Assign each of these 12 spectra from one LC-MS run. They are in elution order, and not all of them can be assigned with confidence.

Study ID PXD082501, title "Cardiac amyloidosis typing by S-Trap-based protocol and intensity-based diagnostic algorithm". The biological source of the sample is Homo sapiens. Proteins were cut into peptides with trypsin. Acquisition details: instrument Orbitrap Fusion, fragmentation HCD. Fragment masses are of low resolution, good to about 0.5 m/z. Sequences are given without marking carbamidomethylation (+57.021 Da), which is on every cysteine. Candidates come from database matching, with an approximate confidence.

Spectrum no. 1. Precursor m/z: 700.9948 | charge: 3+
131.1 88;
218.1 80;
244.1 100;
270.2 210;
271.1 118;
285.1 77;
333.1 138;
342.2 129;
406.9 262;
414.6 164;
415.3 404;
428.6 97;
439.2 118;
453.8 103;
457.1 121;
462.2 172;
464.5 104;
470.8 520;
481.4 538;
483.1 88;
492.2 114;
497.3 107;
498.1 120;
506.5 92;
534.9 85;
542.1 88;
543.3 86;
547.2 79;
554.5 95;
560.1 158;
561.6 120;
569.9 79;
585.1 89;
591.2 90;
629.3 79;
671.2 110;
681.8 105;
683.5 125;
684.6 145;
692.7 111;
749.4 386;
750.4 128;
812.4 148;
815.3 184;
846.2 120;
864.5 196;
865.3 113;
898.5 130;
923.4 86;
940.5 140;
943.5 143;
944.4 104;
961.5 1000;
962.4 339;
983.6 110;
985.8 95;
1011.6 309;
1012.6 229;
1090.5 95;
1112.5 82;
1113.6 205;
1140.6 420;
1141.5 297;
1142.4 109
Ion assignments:
333.1: y3
462.2: y4
591.2: y5
749.4: y7
864.5: y8
961.5: y9
481.4: y9 2+
1090.5: y10
270.2: b2
554.5: b4
683.5: b5
342.2: b5 2+
812.4: b6
406.9: b6 2+
940.5: b7
1011.6: b8
506.5: b8 2+
1140.6: b9
547.2: b14 3+
983.6: a8
470.8: b7 2+ or b12 3+
750.4: y7 13C
865.3: y8 13C
962.4: y9 13C
1012.6: b8 13C
1141.5: b9 13C
Best hit: [Formyl]-LKQREEQAEPDGTEEADK (85%)
Molecular formula: C85H137N25O37; Theoretical neutral mass: 2099.9607 Da; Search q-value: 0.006; Protein match: Myosin-7 (MYH7, P12883)

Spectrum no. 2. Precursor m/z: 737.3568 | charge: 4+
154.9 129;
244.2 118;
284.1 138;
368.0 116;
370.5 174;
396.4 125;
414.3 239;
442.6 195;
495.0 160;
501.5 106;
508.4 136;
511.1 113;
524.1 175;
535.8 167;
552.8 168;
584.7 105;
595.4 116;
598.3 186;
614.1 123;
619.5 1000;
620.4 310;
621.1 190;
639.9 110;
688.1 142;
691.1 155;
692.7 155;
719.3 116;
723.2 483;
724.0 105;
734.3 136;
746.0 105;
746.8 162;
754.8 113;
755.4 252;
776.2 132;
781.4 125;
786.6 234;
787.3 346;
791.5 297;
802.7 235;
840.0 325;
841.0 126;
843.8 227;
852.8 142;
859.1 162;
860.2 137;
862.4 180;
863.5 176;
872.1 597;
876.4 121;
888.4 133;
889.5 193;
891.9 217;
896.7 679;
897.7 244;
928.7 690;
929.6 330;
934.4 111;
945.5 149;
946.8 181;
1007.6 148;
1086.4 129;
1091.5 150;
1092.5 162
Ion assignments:
244.2: y2
414.3: y4
535.8: y11 2+
723.2: y15 2+
787.3: y16 2+
872.1: y18 2+
928.7: y19 2+
619.5: y19 3+
1007.6: y21 2+
776.2: y25 3+
524.1: b7
734.3: b9
791.5: b10
862.4: b11
1091.5: b14
688.1: b17 2+
Best hit: GAAGPP[Oxidation]GPP[Oxidation]GAAGTP[Oxidation]GLQGM[Oxidation]P[Oxidation]GERGGLGSP[Oxidation]GPK (35%); alternatively GAAGPP[Oxidation]GP[Oxidation]PGAAGTP[Oxidation]GLQGM[Oxidation]P[Oxidation]GERGGLGSP[Oxidation]GPK (20%); alternatively GAAGP[Oxidation]P[Oxidation]GPPGAAGTP[Oxidation]GLQGM[Oxidation]P[Oxidation]GERGGLGSP[Oxidation]GPK (10%)
The peaks do not settle the modification site.

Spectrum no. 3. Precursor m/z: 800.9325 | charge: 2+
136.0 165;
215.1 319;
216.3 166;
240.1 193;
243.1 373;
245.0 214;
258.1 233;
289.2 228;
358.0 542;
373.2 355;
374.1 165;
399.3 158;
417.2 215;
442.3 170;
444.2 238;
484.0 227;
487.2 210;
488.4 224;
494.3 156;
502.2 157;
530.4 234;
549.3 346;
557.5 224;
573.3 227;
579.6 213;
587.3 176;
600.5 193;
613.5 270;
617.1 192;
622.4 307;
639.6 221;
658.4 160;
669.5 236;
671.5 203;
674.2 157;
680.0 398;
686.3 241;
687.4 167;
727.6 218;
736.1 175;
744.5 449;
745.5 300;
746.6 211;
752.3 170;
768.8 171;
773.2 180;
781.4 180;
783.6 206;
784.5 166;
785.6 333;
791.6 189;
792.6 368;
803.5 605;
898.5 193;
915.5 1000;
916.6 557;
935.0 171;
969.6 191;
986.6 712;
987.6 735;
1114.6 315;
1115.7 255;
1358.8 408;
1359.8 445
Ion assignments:
289.2: y2
417.2: y3
530.4: y4
658.4: y5
745.5: y6
915.5: y8
986.6: y9
494.3: y9 2+
1114.6: y10
622.4: y11 2+
1358.8: y12
680.0: y12 2+
744.5: y13 2+
243.1: b2
358.0: b3
487.2: b4
686.3: b6
399.3: y3-H2O
613.5: y11-H2O 2+
781.4: b7-H2O
215.1: a2
587.3: a5
916.6: y8 13C
1115.7: y10 13C
Best hit: IEDEQALGSQLQK[Methyl]K (80%); alternatively IEDEQALGSQLQKK[Methyl] (10%)
The peaks do not settle the modification site.
Protein match: Myosin-7 (MYH7, P12883)

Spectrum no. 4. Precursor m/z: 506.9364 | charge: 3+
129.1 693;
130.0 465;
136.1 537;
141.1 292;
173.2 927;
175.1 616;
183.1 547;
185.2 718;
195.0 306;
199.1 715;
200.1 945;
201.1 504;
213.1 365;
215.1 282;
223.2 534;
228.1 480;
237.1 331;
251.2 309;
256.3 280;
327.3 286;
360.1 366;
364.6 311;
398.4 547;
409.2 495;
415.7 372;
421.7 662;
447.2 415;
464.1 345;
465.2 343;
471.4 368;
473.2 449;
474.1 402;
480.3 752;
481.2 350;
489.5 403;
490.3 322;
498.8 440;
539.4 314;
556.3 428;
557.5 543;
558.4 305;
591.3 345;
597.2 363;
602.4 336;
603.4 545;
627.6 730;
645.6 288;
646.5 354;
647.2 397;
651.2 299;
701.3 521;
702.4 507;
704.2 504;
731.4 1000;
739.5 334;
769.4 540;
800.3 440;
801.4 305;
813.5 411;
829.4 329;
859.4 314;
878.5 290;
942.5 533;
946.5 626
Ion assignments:
591.3: y5
364.6: y6 2+
829.4: y7
942.5: y8
597.2: y10 2+
646.5: y11 2+
228.1: b2
327.3: b3
200.1: a2
415.7: y7 2+ or b11 3+
Best hit: NLVHIITHGEEK[Methyl]D (55%); alternatively NLVHIITHGEEKD[Methyl] (20%); alternatively NLVHIITHGEE[Methyl]KD (10%); alternatively NLVHIITHGE[Methyl]EKD (5%)
The peaks do not settle the modification site.
Protein match: Myosin regulatory light chain 2, ventricular/cardiac muscle isoform (MYL2, P10916)

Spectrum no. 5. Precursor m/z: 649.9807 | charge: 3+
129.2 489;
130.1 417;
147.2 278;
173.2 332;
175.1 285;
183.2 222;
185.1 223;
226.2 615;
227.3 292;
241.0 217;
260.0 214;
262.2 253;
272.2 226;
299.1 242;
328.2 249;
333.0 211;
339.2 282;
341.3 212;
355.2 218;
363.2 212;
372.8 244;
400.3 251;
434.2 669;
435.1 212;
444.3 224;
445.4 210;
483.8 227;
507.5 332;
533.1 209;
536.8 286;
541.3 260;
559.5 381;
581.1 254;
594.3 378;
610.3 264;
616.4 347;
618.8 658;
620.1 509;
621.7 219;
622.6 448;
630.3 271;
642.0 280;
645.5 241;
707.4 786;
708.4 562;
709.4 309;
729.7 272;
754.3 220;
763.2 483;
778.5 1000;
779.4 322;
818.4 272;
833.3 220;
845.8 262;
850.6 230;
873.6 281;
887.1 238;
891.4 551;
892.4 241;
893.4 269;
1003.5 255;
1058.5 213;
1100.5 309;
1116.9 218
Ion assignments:
175.1: y1
363.2: y3
434.2: y4
533.1: y5
620.1: y6
707.4: y7
778.5: y8
891.4: y9
621.7: b12 2+
630.3: b6-H2O
435.1: y4 13C
892.4: y9 13C
Best hit: TSN[Deamidated]SQEPSPQLASSVASTR (45%); alternatively TSNSQEPSPQ[Deamidated]LASSVASTR (40%); alternatively TSNSQ[Deamidated]EPSPQLASSVASTR (10%)
The peaks do not settle the modification site.
Protein match: Isoform 6 of PDZ and LIM domain protein 5 (PDLIM5, Q96HC4-6)

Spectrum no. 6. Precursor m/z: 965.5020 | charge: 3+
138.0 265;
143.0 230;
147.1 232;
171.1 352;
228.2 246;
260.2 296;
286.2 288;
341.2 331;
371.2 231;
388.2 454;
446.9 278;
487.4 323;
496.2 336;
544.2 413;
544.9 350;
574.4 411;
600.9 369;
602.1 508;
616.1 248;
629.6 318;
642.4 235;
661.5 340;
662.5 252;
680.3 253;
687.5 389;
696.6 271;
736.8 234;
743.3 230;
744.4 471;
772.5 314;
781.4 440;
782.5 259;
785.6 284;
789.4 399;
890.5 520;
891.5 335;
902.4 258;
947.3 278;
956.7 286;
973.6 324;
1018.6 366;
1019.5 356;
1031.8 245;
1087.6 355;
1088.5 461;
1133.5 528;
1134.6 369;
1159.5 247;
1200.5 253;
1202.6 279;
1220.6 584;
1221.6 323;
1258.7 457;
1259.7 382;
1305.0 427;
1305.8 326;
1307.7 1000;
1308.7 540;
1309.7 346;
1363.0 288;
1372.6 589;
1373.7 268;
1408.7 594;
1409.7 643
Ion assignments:
147.1: y1
260.2: y2
388.2: y3
487.4: y4
574.4: y5
661.5: y6
789.4: y7
890.5: y8
1018.6: y9
1133.5: y10
1220.6: y11
1307.7: y12
1408.7: y13
1305.0: y24 2+
171.1: b2
286.2: b3
496.2: b5
781.4: b7
1159.5: b11
1258.7: b12
743.3: b14 2+
371.2: y3-NH3
1202.6: y11-H2O
143.0: a2
782.5: b7 13C
891.5: y8 13C
1134.6: y10 13C
1221.6: y11 13C
1259.7: b12 13C
1308.7: y12 13C
1409.7: y13 13C
Best hit: VADPIERPSPPVNLTSSDQTQSSVQLK picked at isotope +1 (75%); alternatively VADPIERPSPPVN[Deamidated]LTSSDQTQSSVQLK (10%)
Deamidation and a 13C precursor both add about 1 Da.
Protein match: Titin (TTN, Q8WZ42)

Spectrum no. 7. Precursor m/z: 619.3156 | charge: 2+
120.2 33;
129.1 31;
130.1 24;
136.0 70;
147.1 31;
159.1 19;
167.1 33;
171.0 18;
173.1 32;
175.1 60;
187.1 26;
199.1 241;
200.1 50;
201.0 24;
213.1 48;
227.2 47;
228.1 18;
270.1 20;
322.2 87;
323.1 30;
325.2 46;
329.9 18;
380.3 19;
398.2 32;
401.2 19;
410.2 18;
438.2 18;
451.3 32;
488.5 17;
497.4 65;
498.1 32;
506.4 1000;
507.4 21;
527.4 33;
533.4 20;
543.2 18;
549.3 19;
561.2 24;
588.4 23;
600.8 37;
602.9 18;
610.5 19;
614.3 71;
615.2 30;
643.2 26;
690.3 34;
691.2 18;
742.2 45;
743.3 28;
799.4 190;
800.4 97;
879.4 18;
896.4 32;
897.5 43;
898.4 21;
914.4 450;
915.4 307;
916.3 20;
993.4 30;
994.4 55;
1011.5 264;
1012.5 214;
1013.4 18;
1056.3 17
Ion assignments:
175.1: y1
322.2: y2
451.3: y3
614.3: y4
799.4: y6
914.4: y7
1011.5: y8
506.4: y8 2+
227.2: b2
896.4: y7-H2O
897.5: y7-NH3
993.4: y8-H2O
994.4: y8-NH3
199.1: a2
120.2: immonium F
136.0: immonium Y
615.2: y4 13C
800.4: y6 13C
915.4: y7 13C
1012.5: y8 13C
Best hit: LIPN[Deamidated]GQYEFR (80%); alternatively LIPNGQ[Deamidated]YEFR (15%)
The peaks do not settle the modification site.
Protein match: Titin (TTN, Q8WZ42)

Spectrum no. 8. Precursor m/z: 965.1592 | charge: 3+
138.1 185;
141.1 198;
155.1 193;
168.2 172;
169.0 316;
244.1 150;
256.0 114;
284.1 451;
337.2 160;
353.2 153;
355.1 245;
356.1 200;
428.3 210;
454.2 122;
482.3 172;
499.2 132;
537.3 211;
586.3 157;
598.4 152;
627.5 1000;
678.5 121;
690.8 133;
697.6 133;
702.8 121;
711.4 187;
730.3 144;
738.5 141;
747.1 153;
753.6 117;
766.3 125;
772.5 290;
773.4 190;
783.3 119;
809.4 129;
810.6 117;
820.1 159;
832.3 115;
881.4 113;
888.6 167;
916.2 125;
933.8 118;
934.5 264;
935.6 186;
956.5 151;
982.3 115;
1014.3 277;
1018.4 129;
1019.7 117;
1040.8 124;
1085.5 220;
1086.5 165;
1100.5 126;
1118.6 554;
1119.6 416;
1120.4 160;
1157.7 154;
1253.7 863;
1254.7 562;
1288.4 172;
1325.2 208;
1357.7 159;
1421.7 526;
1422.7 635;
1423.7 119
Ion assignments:
244.1: y2
428.3: y4
499.2: y5
586.3: y6
772.5: y8
1085.5: y11
1253.7: y13
627.5: y13 2+
1421.7: y15
711.4: y15 2+
747.1: y16 2+
888.6: y19 2+
353.2: b4
1118.6: b13
482.3: y5-NH3
1100.5: b13-H2O
1086.5: y11 13C
1119.6: b13 13C
1254.7: y13 13C
Best hit: LAPAPAPAEATGAPGEAPAPAAELGESAPSPK (90%)
Molecular formula: C127H201N33O44; Theoretical neutral mass: 2892.4505 Da; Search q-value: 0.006; Protein match: Myosin-binding protein C, cardiac-type (MYBPC3, Q14896)

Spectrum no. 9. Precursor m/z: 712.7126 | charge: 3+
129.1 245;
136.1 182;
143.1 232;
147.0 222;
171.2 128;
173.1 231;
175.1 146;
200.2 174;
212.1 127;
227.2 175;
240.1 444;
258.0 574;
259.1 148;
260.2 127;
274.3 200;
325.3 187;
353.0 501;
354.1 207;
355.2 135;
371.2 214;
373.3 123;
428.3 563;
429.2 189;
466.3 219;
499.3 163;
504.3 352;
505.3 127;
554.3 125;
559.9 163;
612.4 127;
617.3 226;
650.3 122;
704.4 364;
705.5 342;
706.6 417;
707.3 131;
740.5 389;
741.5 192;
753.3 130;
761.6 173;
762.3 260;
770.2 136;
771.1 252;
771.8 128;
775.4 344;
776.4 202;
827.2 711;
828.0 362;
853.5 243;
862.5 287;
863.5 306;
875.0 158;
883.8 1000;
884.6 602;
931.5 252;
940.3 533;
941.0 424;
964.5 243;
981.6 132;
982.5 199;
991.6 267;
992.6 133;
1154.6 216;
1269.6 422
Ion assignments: -
Best hit: none found

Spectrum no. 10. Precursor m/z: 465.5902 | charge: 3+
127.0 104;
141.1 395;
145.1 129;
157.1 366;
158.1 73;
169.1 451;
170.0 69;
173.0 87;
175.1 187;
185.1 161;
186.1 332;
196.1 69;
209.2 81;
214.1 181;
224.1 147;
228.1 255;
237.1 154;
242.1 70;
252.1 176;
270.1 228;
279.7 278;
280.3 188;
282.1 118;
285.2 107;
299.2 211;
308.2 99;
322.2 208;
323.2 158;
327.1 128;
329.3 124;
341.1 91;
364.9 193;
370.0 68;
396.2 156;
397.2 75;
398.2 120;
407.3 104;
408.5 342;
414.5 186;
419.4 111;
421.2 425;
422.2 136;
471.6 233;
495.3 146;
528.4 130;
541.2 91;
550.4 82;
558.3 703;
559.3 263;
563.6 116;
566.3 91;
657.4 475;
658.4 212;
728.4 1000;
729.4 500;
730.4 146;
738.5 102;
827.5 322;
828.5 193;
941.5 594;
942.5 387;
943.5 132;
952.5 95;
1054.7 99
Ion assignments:
175.1: y1
322.2: y2
421.2: y3
558.3: y4
279.7: y4 2+
657.4: y5
329.3: y5 2+
728.4: y6
364.9: y6 2+
827.5: y7
414.5: y7 2+
941.5: y8
471.6: y8 2+
1054.7: y9
563.6: y10 2+
408.5: y11 3+
173.0: b2
270.1: b3
341.1: b4
738.5: b8
370.0: b8 2+
419.4: b9 2+
157.1: y1-H2O
541.2: y4-NH3
252.1: b3-H2O
145.1: a2
242.1: a3
422.2: y3 13C
559.3: y4 13C
658.4: y5 13C
729.4: y6 13C
828.5: y7 13C
942.5: y8 13C
Best hit: [Formyl]-GSPAINVAVHVFR (80%)

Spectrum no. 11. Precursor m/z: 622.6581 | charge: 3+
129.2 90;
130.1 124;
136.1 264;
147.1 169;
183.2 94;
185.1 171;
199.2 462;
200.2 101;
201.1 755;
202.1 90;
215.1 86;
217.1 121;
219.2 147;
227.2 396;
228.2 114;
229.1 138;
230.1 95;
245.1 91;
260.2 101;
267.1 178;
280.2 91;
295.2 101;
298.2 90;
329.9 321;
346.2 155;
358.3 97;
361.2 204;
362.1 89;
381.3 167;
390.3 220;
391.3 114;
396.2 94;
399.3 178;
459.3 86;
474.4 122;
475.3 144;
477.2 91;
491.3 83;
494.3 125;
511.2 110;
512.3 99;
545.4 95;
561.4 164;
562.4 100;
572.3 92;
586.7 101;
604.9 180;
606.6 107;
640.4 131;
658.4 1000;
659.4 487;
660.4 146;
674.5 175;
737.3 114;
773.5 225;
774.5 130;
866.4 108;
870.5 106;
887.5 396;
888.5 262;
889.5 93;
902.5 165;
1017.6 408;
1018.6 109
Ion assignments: -
Best hit: unassigned

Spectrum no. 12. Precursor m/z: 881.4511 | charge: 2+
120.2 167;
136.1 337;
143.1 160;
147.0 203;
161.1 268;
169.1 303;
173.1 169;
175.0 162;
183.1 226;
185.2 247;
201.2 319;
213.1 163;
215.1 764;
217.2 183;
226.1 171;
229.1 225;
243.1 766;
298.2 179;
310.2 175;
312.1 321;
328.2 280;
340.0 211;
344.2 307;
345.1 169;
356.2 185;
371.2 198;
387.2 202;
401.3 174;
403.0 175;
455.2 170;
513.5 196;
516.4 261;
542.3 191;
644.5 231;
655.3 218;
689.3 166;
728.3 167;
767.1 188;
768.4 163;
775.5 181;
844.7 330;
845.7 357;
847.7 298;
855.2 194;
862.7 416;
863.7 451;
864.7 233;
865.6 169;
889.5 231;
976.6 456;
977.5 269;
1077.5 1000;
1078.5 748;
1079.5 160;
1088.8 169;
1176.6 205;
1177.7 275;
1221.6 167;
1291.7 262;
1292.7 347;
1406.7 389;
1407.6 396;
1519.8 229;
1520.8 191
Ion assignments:
161.1: y1
387.2: y3
644.5: y5
775.5: y6
889.5: y7
976.6: y8
1077.5: y9
1176.6: y10
1291.7: y11
1406.7: y12
1519.8: y13
243.1: b2
356.2: b3
143.1: y1-H2O
226.1: b2-NH3
768.4: b7-H2O
215.1: a2
328.2: a3
977.5: y8 13C
1078.5: y9 13C
1407.6: y12 13C
1520.8: y13 13C
Best hit: LELDDVTSNMEQIIK[Methyl] (90%)
Molecular formula: C75H128N18O28S; Theoretical neutral mass: 1760.8866 Da